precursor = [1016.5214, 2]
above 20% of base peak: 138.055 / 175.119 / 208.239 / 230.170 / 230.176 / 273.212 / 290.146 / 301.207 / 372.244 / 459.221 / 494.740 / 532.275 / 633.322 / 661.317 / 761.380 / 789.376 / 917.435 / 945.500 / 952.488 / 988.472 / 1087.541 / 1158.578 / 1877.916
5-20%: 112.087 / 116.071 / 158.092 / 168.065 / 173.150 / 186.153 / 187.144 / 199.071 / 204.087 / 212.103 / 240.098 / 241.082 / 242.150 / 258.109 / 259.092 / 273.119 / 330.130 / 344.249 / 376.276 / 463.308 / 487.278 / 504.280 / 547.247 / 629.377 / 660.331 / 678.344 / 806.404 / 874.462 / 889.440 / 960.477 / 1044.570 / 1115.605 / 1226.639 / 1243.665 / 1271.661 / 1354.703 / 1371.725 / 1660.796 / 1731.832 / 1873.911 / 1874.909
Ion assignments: 175.119 (y1 +R), 290.146 (y2 +D), 547.247 (y4 +QE), 660.331 (y5 +L), 761.380 (y6 +T), 874.462 (y7 +L), 945.500 (y8 +A), 1044.570 (y9 +V), 1115.605 (y10 +A), 1243.665 (y11 +Q), 1371.725 (y12 +Q), 1660.796 (y14 +C(cam)E), 1731.832 (y15 +A), 301.207 (b1 +(tmt)-A), 372.244 (b2 +A), 532.275 (b3 +C(cam)), 661.317 (b4 +E), 789.376 (b5 +Q), 917.435 (b6 +Q), 988.472 (b7 +A), 1087.541 (b8 +V), 1158.578 (b9 +A), 1271.661 (b10 +L), 158.092 (y1-NH3), 273.119 (y2-NH3), 1226.639 (y11-NH3), 1354.703 (b11-H2O), 273.212 (a1), 344.249 (a2), 504.280 (a3), 633.322 (a4), 889.440 (a6), 960.477 (a7), 240.098 (int. EQ-H2O), 242.150 (int. LQ), 258.109 (int. EQ), 112.087 (imm(R-NH3)), 230.170 (intact tag)
Candidates, best first:
1. (tmt)-AAC(cam)EQQAVALTLQEDR (confident, 99%)
Mods: a TMT 6/10/11-plex tag on the N-terminus and carbamidomethylation on C3; Chemical formula: C81[13C]4H143N24[15N]O30S; Theoretical neutral mass: 2031.0258 Da; Error: +1.2 ppm; Share of listed intensity explained: 71%; Cleavages seen: 14 of 15; Protein: Protein PAXX (PAXX, Q9BUH6); Protein positions: 78-93; Observed mass: 2031.028 Da; Order not fixed by the main ion series: Q13-E14

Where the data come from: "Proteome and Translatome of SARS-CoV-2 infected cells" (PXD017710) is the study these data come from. The sample is from Homo sapiens. Conditions of this sample: run type: fraction series; material: cells; fraction: 2. Proteins were digested with trypsin. Fragment spectra were generated by HCD and measured on Q Exactive HF.